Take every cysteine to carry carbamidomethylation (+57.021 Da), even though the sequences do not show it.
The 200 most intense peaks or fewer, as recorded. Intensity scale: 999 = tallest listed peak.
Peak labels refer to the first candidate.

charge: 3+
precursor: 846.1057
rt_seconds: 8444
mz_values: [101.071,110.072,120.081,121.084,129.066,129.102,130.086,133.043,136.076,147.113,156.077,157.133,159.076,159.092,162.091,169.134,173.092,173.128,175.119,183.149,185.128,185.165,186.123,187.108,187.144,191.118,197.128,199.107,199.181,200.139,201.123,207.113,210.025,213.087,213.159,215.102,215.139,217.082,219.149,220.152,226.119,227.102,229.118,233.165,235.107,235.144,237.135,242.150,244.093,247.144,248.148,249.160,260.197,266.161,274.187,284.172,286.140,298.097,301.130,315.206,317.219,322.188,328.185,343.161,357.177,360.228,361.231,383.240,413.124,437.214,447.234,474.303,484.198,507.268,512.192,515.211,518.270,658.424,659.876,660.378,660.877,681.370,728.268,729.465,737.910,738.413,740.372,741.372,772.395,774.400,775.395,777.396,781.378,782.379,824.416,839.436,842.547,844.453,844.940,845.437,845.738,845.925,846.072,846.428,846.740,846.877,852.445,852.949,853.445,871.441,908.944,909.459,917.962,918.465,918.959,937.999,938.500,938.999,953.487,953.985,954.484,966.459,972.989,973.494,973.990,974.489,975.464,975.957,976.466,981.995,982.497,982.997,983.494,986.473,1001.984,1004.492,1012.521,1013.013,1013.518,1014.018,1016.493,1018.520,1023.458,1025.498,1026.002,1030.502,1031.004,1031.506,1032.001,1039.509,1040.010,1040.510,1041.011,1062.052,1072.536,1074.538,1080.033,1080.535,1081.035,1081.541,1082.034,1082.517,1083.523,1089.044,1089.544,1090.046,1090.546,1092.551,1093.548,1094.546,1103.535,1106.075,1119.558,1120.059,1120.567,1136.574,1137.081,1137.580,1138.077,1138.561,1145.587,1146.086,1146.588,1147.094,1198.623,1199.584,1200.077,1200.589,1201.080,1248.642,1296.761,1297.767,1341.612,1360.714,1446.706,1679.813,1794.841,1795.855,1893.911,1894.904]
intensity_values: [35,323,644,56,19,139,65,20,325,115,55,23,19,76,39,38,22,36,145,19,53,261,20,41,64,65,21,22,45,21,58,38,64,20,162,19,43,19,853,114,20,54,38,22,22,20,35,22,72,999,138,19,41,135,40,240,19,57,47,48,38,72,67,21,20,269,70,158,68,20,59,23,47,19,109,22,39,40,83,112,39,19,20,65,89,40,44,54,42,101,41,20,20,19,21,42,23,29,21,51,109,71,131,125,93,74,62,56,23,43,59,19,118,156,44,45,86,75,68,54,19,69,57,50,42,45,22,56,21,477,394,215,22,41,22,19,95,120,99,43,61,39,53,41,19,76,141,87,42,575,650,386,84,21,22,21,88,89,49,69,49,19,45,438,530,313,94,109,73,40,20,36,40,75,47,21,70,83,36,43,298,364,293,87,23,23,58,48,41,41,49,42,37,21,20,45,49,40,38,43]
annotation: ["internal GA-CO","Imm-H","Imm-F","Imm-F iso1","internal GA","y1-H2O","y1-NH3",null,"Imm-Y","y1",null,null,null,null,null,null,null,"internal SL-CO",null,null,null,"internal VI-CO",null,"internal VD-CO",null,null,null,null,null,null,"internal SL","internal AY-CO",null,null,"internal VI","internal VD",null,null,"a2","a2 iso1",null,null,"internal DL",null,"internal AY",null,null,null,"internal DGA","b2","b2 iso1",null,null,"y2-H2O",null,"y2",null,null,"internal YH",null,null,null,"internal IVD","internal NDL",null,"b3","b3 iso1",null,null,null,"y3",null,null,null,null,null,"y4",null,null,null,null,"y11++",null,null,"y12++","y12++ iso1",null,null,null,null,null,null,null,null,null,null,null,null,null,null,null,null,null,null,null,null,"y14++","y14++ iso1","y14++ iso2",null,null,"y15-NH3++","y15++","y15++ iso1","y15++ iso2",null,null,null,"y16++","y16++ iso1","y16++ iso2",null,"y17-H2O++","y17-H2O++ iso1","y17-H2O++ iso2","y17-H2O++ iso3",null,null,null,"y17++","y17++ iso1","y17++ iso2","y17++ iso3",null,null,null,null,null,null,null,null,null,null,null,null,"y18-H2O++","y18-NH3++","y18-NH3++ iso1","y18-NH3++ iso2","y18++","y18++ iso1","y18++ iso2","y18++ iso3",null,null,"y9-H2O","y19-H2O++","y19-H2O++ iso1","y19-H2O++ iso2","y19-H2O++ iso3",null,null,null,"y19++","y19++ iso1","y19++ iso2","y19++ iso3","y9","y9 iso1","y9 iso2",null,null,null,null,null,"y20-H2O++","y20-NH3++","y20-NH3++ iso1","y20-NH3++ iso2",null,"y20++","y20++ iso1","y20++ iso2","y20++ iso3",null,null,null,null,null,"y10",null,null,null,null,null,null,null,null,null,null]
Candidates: {"FVIVDGAMNDLLRPSLYNAYHK": "almost certain"}
Chemical formula: C116H178N30O32S
Calculated mass: 2535.2944 Da
Precursor error: +0.3 ppm
Bonds covered: 15 of 21
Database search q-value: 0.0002
Observed mass: 2535.295 Da
Order taken from the database: F1-V2, N9-D10, P14-N18

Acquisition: Cleavage enzyme: trypsin.